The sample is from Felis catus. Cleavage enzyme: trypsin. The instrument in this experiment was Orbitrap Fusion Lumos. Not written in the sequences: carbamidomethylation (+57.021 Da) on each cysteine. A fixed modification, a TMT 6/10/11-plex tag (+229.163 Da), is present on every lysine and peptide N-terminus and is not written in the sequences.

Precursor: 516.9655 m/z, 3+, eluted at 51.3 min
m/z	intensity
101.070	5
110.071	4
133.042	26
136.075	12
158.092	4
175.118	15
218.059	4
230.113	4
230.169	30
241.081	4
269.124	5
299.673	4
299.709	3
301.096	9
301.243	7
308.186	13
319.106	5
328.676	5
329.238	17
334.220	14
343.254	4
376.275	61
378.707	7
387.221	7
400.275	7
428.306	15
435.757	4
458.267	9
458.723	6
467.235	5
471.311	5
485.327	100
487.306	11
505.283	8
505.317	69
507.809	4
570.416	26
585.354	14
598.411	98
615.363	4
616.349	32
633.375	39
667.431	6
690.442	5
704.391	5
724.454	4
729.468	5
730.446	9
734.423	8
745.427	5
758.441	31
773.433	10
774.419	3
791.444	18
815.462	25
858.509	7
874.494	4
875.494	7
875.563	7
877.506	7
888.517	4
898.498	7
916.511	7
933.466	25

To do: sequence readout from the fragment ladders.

Neutral mass 1547.875 Da (precursor m/z 516.9655, 3+).

y ions, from the C-terminus, starting at water plus a proton (19.018):
y1 376.275: +357.257 = K(+229.16)
y2 505.317: +129.042 = E
y3 633.375: +128.058 = Q
y4 734.423: +101.048 = T
y5 791.444: +57.021 = G
From: last y ion; to: whole peptide (MH+); difference: 757.44 = a gap, left open

b ladder, starting at 1.007 for a proton, read from the N-terminus:
b1 329.238: +328.231 = V with the terminal +229.16
b2 428.306: +99.068 = V
b3 485.327: +57.021 = G
b4 598.411: +113.084 = L/I
b5 758.441: +160.030 = C(+57.02)
b6 815.462: +57.021 = G
b7 916.511: +101.049 = T
(MH+ - H2O) less the final b ion: 614.36 = a gap, left open

Assigned peptide VVGICGTQEK, theoretical mass 1547.875 Da. These steps cannot tell L from I.

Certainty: 99%
Peak assignments: b3 (485.327), b4 (598.411), y2 (505.317), y1 (376.275), y3 (633.375), y3-NH3 (616.349), b5 (758.441), whole tag (230.169), a4 (570.416), immonium C(cam) (133.042), y6-H2O (933.466), b6 (815.462), y5 (791.444), b1 (329.238), b2 (428.306), y3-H2O^2+ (308.186), y2-H2O (487.306), y5-H2O (773.433), a5 (730.446), internal CGT-H2O (301.096), y4 (734.423), b7 (916.511), a1 (301.243), y5-H2O^2+ (387.221), b7-H2O (898.498), y6-H2O^2+ (467.235), internal CGT (319.106), immonium Q (101.070), y3-H2O (615.363), internal TQ (230.113), a7 (888.517), internal CG (218.059), y5-NH3 (774.419)